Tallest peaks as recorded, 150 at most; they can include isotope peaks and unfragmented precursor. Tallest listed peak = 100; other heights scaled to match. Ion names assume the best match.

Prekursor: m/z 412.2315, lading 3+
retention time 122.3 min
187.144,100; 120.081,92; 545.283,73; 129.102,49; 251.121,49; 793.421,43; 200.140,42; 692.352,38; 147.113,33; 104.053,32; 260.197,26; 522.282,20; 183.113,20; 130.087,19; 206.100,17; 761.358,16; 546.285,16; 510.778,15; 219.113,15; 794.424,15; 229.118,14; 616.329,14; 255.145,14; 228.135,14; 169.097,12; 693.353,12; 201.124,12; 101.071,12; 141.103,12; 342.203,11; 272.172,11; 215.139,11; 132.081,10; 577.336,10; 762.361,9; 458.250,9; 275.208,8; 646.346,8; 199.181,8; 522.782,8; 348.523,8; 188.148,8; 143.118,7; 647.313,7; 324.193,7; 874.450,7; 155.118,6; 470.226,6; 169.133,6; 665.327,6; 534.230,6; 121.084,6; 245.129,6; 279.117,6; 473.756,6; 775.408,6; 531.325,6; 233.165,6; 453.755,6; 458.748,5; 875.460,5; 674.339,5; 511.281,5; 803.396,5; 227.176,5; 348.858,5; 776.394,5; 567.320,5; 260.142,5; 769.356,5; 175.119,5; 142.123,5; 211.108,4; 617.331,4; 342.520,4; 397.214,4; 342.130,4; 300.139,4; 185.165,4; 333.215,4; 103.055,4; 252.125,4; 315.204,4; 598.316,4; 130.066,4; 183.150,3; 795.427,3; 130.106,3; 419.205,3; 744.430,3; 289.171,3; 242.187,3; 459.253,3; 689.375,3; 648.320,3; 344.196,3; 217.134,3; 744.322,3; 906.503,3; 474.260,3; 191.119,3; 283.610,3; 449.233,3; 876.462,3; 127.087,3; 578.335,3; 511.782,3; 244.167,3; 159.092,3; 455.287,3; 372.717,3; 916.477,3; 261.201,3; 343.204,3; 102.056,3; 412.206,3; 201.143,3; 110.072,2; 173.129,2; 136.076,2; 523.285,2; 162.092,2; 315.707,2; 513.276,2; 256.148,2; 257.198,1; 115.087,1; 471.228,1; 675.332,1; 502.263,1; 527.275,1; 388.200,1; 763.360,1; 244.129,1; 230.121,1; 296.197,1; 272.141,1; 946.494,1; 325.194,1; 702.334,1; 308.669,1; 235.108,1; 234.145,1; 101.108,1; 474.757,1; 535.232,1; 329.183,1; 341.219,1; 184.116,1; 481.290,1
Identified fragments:
101.108  immonium K
120.081  immonium F
121.084  immonium F isotope
129.102  y(1)-H2O+
130.087  y(1)-NH3+
130.106  y(1)-H2O+ isotope
147.113  y(1)+
187.144  a(2)+
188.148  a(2)+ isotope
215.139  b(2)+
242.187  y(2)-H2O+
260.197  y(2)+
261.201  y(2)+ isotope
329.183  b(3)+
341.219  internal-LNI
397.214  y(6)++
419.205  internal-FDR
453.755  y(7)++
502.263  y(8)-NH3++
510.778  y(8)++
511.281  y(8)++ isotope
511.782  y(8)++ 2nd isotope
531.325  y(4)+
534.230  internal-FDRD
535.232  internal-FDRD isotope
567.320  y(9)++
646.346  y(5)+
775.408  y(6)-H2O+
776.394  y(6)-NH3+
793.421  y(6)+
794.424  y(6)+ isotope
795.427  y(6)+ 2nd isotope
906.503  y(7)+
Putative peptide: TLNIFDRDLK
Certainty: very high
Mass error: +0.8 ppm; Intensity explained: 37%; Protein: Arginine-hydroxylase NDUFAF5, mitochondrial (NDUFAF5, Q5TEU4); Organism: Homo sapiens

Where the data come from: Sample source (organism): Homo sapiens. Recorded for this sample: method: Q Exactive, LC-MS/MS. Enzymatic digestion was performed using trypsin. Fragmentation = HCD.